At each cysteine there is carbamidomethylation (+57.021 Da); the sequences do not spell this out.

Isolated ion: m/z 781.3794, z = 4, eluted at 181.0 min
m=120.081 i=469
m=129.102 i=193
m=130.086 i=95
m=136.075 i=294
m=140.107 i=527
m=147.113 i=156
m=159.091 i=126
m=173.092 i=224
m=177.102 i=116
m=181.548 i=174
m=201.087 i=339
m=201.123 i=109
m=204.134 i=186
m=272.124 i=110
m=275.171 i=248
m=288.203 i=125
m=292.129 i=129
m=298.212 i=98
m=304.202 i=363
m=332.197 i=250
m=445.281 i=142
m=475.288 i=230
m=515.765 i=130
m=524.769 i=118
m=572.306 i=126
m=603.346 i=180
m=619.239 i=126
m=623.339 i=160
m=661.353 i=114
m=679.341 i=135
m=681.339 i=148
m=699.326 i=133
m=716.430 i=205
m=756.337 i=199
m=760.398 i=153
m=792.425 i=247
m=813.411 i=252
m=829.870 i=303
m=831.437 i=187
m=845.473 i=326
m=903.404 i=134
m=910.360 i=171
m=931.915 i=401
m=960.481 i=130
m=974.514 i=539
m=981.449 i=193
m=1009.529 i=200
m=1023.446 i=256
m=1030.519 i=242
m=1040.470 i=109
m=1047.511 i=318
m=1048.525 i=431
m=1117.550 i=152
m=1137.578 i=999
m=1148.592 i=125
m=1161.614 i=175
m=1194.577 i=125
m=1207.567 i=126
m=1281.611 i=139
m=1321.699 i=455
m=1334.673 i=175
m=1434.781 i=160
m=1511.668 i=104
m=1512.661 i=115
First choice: K[+56.0262]FISDKDASIVGFFDDSFSEAHSEFLK (confidence 90%)
PTMs: propionylation on K1
Elemental formula: C144H208N32O46
Monoisotopic mass: 3121.4920 Da
Error: -1.1 ppm
Backbone bonds with an ion: 17 of 26
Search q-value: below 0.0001
Protein: Protein disulfide-isomerase A3 (PDIA3, P30101)
Residues: 147-173
Measured neutral mass: 3121.488 Da
Order not fixed by the main ion series: K1-F2, S4-S9, S23-E24, F25-L26
Matched peaks: immonium F = 120.08, b9 = 1048.53, y16++ = 931.92, a2 = 304.20, internal EA = 201.09, y9 = 1047.51, y14++ = 829.87, b2 = 332.20, b9-H2O = 1030.52, internal EA-CO = 173.09, y13++ = 756.34, y17++ = 981.45, y1-H2O = 129.10, y7 = 831.44, y3++ = 204.13, b10 = 1161.61, y5 = 623.34, y1 = 147.11, y6 = 760.40, b3 = 445.28, y11 = 1281.61, y15++ = 903.40, b9-H2O++ = 515.77, y8 = 960.48, b10-H2O++ = 572.31, y10 = 1194.58, b9++ = 524.77, y13 13C = 1512.66, internal IS = 201.12, y13 = 1511.67, y1-NH3 = 130.09

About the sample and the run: Species listed for the study: Escherichia coli and Homo sapiens. Sample conditions: strain: A549; material: cells; treatment: no fixation; dose: 1 mM labeling reagent; time: 30 min labeling; medium: Ham's F-12K with 10% FBS. Enzyme used for proteolysis: trypsin. Fragmentation by HCD; spectra measured on Orbitrap Eclipse.